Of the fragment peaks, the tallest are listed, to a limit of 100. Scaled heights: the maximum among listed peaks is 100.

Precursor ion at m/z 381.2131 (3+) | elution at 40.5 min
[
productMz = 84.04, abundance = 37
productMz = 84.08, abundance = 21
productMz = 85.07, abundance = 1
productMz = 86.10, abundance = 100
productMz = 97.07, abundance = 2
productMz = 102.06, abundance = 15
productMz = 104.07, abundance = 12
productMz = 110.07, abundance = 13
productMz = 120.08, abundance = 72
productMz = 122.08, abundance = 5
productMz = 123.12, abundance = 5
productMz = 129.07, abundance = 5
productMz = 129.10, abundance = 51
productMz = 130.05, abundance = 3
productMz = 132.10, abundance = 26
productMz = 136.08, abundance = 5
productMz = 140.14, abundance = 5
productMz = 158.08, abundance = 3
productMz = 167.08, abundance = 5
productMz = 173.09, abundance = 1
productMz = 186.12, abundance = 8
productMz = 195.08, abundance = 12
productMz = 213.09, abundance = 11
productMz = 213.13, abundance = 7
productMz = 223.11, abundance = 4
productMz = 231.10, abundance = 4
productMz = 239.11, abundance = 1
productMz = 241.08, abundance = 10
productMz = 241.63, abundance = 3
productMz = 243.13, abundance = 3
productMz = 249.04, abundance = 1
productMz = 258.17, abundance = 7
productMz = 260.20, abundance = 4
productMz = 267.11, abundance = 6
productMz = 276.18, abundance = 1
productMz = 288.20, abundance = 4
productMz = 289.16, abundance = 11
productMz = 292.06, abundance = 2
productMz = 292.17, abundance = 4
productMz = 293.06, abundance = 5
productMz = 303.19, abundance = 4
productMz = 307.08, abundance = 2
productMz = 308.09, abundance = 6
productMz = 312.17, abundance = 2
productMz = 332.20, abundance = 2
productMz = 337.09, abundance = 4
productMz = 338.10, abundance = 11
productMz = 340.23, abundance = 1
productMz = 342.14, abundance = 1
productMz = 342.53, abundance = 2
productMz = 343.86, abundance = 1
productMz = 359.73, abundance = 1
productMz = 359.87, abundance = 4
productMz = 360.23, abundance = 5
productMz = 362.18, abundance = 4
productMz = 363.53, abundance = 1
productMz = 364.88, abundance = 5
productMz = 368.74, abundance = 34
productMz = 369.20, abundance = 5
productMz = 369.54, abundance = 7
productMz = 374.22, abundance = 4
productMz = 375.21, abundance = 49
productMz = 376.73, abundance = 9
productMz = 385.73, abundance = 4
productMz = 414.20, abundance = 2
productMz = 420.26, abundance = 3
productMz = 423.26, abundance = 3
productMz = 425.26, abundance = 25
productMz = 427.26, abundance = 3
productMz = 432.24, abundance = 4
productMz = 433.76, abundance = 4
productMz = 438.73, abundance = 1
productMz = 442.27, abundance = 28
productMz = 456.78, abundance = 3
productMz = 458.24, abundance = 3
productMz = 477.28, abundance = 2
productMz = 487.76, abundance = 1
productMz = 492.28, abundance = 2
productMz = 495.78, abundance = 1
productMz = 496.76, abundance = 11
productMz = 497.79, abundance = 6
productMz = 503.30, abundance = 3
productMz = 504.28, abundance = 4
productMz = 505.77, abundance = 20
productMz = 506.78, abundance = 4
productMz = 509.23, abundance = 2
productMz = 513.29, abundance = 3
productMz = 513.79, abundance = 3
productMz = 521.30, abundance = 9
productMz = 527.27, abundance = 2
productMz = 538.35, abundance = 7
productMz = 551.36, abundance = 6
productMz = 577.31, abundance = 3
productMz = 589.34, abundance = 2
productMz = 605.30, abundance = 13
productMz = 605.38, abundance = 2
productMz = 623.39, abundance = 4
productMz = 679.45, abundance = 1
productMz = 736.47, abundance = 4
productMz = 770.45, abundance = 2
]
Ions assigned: 132.10 y1; 260.20 y2; 423.26 y3; 551.36 y4; 276.18 y4(2+); 679.45 y5; 340.23 y5(2+); 736.47 y6; 368.74 y6(2+); 442.27 y7(2+); 505.77 b8(2+); 360.23 y6-NH3(2+); 433.76 y7-NH3(2+); 497.79 y8-H2O(2+); 241.08 b2-H2O; 496.76 b8-H2O(2+); 102.06 a1; 231.10 a2; 375.21 parent-H2O(3+); 186.12 internal GK; 292.17 internal KY; 420.26 internal KKY; 84.04 Imm-E-H2O; 84.08 Imm-K-NH3; 86.10 Imm-L/I; 120.08 Imm-F; 136.08 Imm-Y
Proposed sequence: EEFGKKYKL
ID confidence: 0.99
Modified residues: none; Theoretical neutral mass: 1140.6179 Da; Share of listed intensity explained: 56%; Protein match: Heat shock 70 kDa protein 4 (HSPA4, P34932); Location: 246-254; Observed mass: 1140.617 Da; Stretches of unproven order: none

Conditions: The material is from Homo sapiens. Experimental condition: strain: HMy2.C1R transfected with HLA-B*40:02; material: B lymphoblastoid cells; extract: HLA class I-bound peptides (W6/32 immunoaffinity, acid elution). Sample preparation did not include digestion with a protease. Acquisition: HCD on Q Exactive.